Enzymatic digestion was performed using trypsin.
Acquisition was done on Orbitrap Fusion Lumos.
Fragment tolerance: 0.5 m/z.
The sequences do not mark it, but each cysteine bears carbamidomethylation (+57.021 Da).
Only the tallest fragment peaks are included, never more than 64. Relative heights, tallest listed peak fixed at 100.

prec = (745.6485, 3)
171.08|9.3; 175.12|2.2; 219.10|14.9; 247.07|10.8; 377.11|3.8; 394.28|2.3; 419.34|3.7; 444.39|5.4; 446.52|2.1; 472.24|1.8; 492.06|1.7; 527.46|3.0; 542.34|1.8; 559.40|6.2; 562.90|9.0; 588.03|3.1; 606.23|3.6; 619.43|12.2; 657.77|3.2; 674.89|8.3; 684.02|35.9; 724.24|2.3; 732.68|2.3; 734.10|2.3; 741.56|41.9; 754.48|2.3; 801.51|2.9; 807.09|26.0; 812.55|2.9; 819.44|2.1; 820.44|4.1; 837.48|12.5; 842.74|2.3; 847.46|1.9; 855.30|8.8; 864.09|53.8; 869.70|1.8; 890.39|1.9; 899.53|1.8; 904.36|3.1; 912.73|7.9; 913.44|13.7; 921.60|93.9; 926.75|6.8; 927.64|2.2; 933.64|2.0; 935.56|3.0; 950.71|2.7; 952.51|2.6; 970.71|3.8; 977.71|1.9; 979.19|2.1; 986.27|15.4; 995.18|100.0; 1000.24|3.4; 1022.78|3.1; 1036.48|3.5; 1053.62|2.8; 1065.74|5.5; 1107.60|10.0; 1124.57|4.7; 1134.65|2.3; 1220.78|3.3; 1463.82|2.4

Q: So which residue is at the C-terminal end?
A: Arginine, written R.

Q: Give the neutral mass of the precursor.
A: Applying (m/z − 1.00728) × 3 yields 2233.924 Da.

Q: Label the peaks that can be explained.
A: {"175.12": "y1", "219.10": "a2", "247.07": "b2", "394.28": "b3", "419.34": "y6++", "444.39": "y3", "527.46": "y8++", "559.40": "y4", "562.90": "y9++", "606.23": "b5-NH3", "619.43": "y10++", "674.89": "y11-H2O++", "684.02": "y11++", "741.56": "y12++", "807.09": "y13++", "819.44": "y6-H2O", "820.44": "y6-NH3", "837.48": "y6", "855.30": "y14-H2O++ or y14-NH3++", "864.09": "y14++", "921.60": "y15++", "935.56": "y7-NH3", "952.51": "y7", "986.27": "y16-H2O++", "995.18": "y16++", "1036.48": "y8-NH3", "1053.62": "y8", "1107.60": "y9-NH3", "1124.57": "y9"}

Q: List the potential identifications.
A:
  DMFDNMDEIATDYDDRIR (confidence 99%)

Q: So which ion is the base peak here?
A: The annotation at m/z 995.18 is y16++, which stands for the last 16 residues (FDNMDEIATDYDDRIR), charge 2+.